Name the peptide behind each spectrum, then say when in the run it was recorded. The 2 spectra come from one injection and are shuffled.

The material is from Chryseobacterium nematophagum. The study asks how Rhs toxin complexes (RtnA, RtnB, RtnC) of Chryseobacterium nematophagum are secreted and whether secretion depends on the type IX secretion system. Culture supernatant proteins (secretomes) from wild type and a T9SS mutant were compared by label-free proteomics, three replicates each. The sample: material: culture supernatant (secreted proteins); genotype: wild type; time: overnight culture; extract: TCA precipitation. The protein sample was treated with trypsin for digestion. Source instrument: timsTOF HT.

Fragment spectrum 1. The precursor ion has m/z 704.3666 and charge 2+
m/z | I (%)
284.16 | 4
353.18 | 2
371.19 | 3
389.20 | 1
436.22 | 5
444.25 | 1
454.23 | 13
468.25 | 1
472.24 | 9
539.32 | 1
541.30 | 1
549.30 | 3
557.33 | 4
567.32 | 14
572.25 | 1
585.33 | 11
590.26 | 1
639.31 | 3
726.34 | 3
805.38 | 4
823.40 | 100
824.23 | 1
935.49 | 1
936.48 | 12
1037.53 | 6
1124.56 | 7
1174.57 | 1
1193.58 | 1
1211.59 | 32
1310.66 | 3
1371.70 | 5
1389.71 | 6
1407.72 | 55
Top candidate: PVSSTIPSGNSFSK (near certain, 99%)
Ion assignments:
ion	m/z
b3	284.16
b4-H2O	353.18
b4	371.19
internal-SSTI	389.20
a5	444.25
b5-H2O	454.23
y4	468.25
b5	472.24
a6	557.33
b6-H2O	567.32
b6	585.33
internal-PSGNSF	590.26
y6	639.31
y7	726.34
y8-H2O	805.38
y8	823.40
y9	936.48
y10	1037.53
y11	1124.56
b12	1174.57
y12-H2O	1193.58
y12	1211.59
y13	1310.66
precursor	1407.72
RT: 31.5 min

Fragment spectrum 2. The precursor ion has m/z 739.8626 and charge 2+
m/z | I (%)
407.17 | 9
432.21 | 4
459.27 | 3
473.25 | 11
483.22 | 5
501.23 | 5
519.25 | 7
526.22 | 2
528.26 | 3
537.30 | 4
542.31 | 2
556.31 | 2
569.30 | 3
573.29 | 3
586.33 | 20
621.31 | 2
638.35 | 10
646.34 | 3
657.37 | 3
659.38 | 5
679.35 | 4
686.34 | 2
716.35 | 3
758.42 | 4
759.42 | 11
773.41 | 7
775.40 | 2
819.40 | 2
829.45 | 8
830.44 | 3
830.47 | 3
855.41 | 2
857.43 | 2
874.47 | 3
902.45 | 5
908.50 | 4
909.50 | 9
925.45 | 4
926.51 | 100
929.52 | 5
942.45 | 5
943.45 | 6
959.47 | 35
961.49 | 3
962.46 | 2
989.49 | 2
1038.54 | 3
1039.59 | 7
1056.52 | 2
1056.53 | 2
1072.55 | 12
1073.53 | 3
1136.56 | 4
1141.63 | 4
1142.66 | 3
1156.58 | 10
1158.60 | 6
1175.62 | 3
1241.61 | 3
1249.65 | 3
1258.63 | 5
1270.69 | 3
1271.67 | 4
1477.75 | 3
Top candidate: GYWIGQ[Deamidated]WQAVNR (very likely, 95%)
Ion assignments:
ion	m/z
b3	407.17
y4	459.27
y9-NH3^2	528.26
y10-NH3^2	621.31
y6	773.41
y7	902.45
y8-NH3	942.45
y8	959.47
y9	1072.55
y10-NH3	1241.61
y10	1258.63
RT: 46.2 min